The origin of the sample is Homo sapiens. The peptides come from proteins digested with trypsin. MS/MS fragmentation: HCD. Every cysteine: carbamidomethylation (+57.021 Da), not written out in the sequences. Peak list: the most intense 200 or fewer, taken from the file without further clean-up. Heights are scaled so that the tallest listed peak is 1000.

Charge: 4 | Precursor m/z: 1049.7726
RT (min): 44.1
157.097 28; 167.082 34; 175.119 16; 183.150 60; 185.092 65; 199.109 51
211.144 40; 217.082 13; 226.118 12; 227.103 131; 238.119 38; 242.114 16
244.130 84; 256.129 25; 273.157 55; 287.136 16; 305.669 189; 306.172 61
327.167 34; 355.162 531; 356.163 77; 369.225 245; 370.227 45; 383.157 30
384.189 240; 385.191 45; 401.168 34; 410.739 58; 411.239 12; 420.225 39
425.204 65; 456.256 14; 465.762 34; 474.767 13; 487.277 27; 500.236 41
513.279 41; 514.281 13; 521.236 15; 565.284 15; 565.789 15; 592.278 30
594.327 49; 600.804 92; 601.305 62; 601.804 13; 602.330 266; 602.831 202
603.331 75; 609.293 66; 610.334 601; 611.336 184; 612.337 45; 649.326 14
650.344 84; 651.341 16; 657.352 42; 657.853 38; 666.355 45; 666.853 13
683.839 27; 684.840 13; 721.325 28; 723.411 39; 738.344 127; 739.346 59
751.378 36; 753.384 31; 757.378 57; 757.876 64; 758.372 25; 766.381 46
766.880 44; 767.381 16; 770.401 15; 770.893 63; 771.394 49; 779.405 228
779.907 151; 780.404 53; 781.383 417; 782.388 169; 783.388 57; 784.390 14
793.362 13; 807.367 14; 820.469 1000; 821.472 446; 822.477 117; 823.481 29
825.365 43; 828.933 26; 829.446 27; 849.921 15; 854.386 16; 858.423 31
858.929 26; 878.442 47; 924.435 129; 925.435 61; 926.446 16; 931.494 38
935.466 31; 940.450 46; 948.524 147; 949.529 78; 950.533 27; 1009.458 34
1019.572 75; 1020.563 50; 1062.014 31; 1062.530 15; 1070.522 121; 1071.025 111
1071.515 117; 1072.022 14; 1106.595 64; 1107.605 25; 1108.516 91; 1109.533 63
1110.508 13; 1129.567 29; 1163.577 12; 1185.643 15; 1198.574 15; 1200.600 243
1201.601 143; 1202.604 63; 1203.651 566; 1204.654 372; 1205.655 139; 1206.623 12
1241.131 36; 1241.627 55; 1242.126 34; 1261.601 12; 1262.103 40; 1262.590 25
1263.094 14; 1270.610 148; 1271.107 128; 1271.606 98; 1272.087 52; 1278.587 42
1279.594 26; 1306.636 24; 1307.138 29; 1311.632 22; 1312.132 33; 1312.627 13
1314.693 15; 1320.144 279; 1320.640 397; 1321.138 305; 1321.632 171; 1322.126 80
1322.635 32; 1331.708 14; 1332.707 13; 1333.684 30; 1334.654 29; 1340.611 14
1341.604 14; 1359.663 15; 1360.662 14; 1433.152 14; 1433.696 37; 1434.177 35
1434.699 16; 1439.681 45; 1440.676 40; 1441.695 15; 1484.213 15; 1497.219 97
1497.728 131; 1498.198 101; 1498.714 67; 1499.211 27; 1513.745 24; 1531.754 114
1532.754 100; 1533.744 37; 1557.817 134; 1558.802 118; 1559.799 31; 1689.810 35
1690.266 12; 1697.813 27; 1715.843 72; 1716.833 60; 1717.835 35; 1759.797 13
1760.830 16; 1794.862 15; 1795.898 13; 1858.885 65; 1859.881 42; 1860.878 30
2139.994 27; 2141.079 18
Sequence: LVHHYMPPPGAPSFPSPPTEPSSEVPEQPSAQPLPGSPPR [99%]
Elemental formula: C190H283N49O57S
Theoretical neutral mass: 4195.0473 Da
Precursor error: +3.3 ppm
Protein match: Suppressor of cytokine signaling 3 (SOCS3, O14543)
Protein positions: 123-162
Annotation: 820.469 -> y8; 610.334 -> y6; 1203.651 -> y12; 355.162 -> PEQ internal; 821.472 -> y8 isotope; 781.383 -> b6; 1320.640 -> b25^2+ isotope; 1204.654 -> y12 isotope; 1321.138 -> b25^2+ 2nd isotope; 1320.144 -> b25^2+; 602.330 -> y12^2+; 369.225 -> y3; 1200.600 -> b11; 384.189 -> QPSA internal; 779.405 -> y15^2+; 602.831 -> y12^2+ isotope; 305.669 -> y6^2+; 611.336 -> y6 isotope; 1321.632 -> b25^2+ 3rd isotope; 782.388 -> b6 isotope; 779.907 -> y15^2+ isotope; 1270.610 -> b24^2+; 948.524 -> y9; 1201.601 -> b11 isotope; 1205.655 -> y12 2nd isotope; 1557.817 -> y15; 227.103 -> EP internal; 1497.728 -> b28^2+ isotope; 1271.107 -> b24^2+ isotope; 1070.522 -> b20^2+; 822.477 -> y8 2nd isotope; 1531.754 -> b14; 1071.025 -> b20^2+ isotope; 1532.754 -> b14 isotope; 1271.606 -> b24^2+ 2nd isotope; 1497.219 -> b28^2+; 600.804 -> b11^2+; 650.344 -> b5; 949.529 -> y9 isotope; 356.163 -> PEQ internal isotope; 603.331 -> y12^2+ 2nd isotope; 1019.572 -> y10; 1715.843 -> b16; 609.293 -> PSPPTE internal; 425.204 -> PPTE internal; 185.092 -> PS internal; 757.876 -> b14-H2O^2+ isotope; 1106.595 -> y11; 770.893 -> y15-NH3^2+; 1202.604 -> b11 2nd isotope; 601.305 -> b11^2+ isotope; 306.172 -> y6^2+ isotope; 183.150 -> PL-CO internal; 1716.833 -> b16 isotope; 410.739 -> y8^2+; 783.388 -> b6 2nd isotope; 757.378 -> b14-H2O^2+; 1241.627 -> y24^2+ isotope; 780.404 -> y15^2+ 2nd isotope; 199.109 -> PT internal; 771.394 -> y15-NH3^2+ isotope; 594.327 -> PSAQPL internal; 878.442 -> b7; 766.381 -> b14^2+; 385.191 -> QPSA internal isotope; 612.337 -> y6 2nd isotope; 666.355 -> y13^2+; 370.227 -> y3 isotope; 766.880 -> b14^2+ isotope; 657.352 -> y13-H2O^2+; 513.279 -> y5; 500.236 -> PSSEV internal; 211.144 -> PL internal; 723.411 -> y7; 420.225 -> PPPGA internal; 931.494 -> y9-NH3; 238.119 -> APS-H2O internal; 657.853 -> y13-H2O^2+ isotope; 1533.744 -> b14 2nd isotope; 1241.131 -> y24^2+; 1717.835 -> b16 2nd isotope; 465.762 -> y9-H2O^2+; 401.168 -> EPSS internal; 1242.126 -> y24^2+ 2nd isotope; 167.082 -> PS-H2O internal; 753.384 -> a6; 858.423 -> b16^2+; 1129.567 -> b10; 823.481 -> y8 3rd isotope; 157.097 -> PS-CO internal; 1697.813 -> b16-H2O; 487.277 -> b4; 950.533 -> y9 2nd isotope; 683.839 -> b13-H2O^2+; 828.933 -> y16^2+; 858.929 -> b16^2+ isotope; 256.129 -> APS internal; 1107.605 -> y11 isotope; 758.372 -> b14-H2O^2+ 2nd isotope; 1513.745 -> b14-H2O; 287.136 -> SAQ internal; 175.119 -> y1; 242.114 -> PGS internal; 767.381 -> b14^2+ 2nd isotope; 770.401 -> y15-H2O^2+; 1794.862 -> b17-H2O; 565.284 -> b10^2+; 1359.663 -> b26-H2O^2+; 1185.643 -> y12-H2O; 565.789 -> b10^2+ isotope; 1314.693 -> y13-NH3; 649.326 -> b12^2+; 1331.708 -> y13; 456.256 -> y4; 784.390 -> b6 3rd isotope; 1332.707 -> y13 isotope; 217.082 -> SE internal; 666.853 -> y13^2+ isotope; 474.767 -> y9^2+; 514.281 -> y5 isotope; 601.804 -> b11^2+ 2nd isotope; 411.239 -> y8^2+ isotope; 1261.601 -> b24-H2O^2+; 226.118 -> QP internal